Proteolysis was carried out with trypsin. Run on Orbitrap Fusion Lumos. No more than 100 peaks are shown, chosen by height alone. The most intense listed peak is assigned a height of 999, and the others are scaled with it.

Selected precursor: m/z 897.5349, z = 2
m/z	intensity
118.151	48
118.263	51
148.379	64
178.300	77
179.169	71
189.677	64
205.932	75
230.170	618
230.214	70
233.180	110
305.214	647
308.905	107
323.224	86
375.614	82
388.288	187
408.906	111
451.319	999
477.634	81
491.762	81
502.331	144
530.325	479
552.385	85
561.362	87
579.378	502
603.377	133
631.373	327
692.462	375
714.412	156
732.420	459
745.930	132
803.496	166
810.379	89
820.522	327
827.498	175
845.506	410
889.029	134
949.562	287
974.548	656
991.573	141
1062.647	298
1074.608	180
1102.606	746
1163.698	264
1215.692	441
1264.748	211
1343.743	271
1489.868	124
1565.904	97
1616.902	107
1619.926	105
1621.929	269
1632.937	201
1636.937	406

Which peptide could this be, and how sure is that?
[+304.2071]-PQTTLEQLQK[+304.2071], 99%

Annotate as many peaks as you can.
451.319,y1
579.378,y2
692.462,y3
820.522,y4
949.562,y5
1062.647,y6
1163.698,y7
1264.748,y8
530.325,b2
631.373,b3
732.420,b4
845.506,b5
974.548,b6
1102.606,b7
1215.692,b8
1343.743,b9
803.496,y4-NH3
714.412,b4-H2O
827.498,b5-H2O
502.331,a2
603.377,a3
1074.608,a7
889.029,precursor-NH3^2
305.214,cleaved tag

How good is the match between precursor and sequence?
The expected m/z is 897.5345, making the error +0.5 ppm.

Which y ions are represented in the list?
y1, y2, y3, y4, y5, y6, y7 and y8.

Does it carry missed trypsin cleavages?
Missed cleavages: none.

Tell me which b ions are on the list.
b2, b3, b4, b5, b6, b7, b8 and b9.